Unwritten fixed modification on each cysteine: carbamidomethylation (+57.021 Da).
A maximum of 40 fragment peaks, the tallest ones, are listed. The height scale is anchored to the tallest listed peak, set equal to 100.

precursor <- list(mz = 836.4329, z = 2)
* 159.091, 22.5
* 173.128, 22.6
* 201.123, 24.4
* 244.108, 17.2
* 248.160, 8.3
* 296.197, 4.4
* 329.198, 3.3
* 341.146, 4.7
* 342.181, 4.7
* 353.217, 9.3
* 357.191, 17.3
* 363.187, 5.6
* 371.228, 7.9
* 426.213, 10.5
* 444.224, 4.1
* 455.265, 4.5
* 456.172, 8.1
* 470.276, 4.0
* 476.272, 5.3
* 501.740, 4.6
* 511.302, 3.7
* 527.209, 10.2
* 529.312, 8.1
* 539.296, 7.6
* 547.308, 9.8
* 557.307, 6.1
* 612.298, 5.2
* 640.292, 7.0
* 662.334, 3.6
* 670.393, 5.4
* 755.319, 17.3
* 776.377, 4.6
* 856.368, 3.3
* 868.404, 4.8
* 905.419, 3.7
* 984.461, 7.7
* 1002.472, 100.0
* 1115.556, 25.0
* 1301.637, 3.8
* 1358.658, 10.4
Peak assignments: 248.160 -> y2 +TK, 363.187 -> y3 +D, 476.272 -> y4 +I, 547.308 -> y5 +A, 662.334 -> y6 +D, 776.377 -> y7 +N, 905.419 -> y8 +E, 1002.472 -> y9 +P, 501.740 -> y9(2+), 1115.556 -> y10 +L, 1301.637 -> y11 +W, 1358.658 -> y12 +G, 201.123 -> b2 +SI, 371.228 -> b4 +IG, 557.307 -> b5 +W, 670.393 -> b6 +L, 984.461 -> y9-H2O, 296.197 -> b3-H2O, 353.217 -> b4-H2O, 539.296 -> b5-H2O, 173.128 -> a2, 529.312 -> a5, 244.108 -> internal-GW, 341.146 -> internal-PEN, 357.191 -> internal-IGW, 456.172 -> internal-PEND, 470.276 -> internal-IIGW, 527.209 -> internal-PENDA, 640.292 -> internal-PENDAI, 159.091 -> imm(W)
Interpretation: SIIGWLPENDAIDTK
Confidence: 99%
Also possible: none close
Modifications: none; Elemental formula: C75H118N18O25; Calculated mass: 1670.8516 Da; Mass error: -0.2 ppm; Backbone bonds with an ion: 12 of 14; Organism: Sparus aurata; Measured neutral mass: 1670.851 Da; Order not shown by the fragments: S1-I2, T14-K15

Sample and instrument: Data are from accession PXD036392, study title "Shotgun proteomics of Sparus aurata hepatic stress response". Sample origin: Sparus aurata. Sample details: material: liver; trial: net handling; time: 45 days. Protease for the digest: trypsin. What were the spectra measured on? Q Exactive.